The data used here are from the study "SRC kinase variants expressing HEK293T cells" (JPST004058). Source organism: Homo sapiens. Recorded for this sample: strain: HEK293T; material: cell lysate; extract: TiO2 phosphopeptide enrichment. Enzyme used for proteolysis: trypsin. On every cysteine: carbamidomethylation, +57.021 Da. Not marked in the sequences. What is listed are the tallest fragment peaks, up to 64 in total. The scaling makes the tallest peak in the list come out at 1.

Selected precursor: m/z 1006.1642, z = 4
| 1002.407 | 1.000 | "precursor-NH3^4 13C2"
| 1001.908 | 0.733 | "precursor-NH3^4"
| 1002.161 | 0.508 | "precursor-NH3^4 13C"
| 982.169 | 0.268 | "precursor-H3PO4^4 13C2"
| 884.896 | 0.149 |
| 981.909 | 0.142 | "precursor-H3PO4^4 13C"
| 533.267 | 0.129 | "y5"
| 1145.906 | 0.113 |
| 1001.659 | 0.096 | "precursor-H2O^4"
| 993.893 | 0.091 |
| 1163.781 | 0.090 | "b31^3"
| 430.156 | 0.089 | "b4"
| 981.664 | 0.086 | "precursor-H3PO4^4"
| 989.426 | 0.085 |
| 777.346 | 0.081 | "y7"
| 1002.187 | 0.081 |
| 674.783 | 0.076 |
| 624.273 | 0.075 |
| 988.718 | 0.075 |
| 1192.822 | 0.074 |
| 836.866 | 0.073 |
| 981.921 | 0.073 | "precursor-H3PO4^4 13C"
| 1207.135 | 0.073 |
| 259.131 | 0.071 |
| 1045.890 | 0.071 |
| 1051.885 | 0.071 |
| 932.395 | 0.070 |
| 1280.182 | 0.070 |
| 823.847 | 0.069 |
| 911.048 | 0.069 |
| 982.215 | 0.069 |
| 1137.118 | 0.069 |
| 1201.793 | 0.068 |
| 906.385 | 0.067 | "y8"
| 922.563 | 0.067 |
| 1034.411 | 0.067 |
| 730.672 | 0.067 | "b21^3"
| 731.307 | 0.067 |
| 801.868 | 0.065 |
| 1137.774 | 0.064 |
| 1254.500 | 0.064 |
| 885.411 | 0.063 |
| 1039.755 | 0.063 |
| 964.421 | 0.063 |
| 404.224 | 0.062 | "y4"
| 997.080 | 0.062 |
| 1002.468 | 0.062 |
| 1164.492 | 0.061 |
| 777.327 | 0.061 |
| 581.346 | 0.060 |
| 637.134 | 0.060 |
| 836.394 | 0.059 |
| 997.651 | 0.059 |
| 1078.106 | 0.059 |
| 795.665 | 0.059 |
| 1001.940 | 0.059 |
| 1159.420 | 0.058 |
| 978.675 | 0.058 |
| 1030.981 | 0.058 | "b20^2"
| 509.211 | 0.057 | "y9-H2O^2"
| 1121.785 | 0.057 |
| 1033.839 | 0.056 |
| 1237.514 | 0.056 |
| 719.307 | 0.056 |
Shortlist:
1) QGEDLAHVQHPTGAGPHAQEEDS[Phospho]QEEEEEDEEAASR [low, 50%]
2) QGEDLAHVQHPT[Phospho]GAGPHAQEEDSQEEEEEDEEAASR [very low, 5%]
3) something else [low, 45%]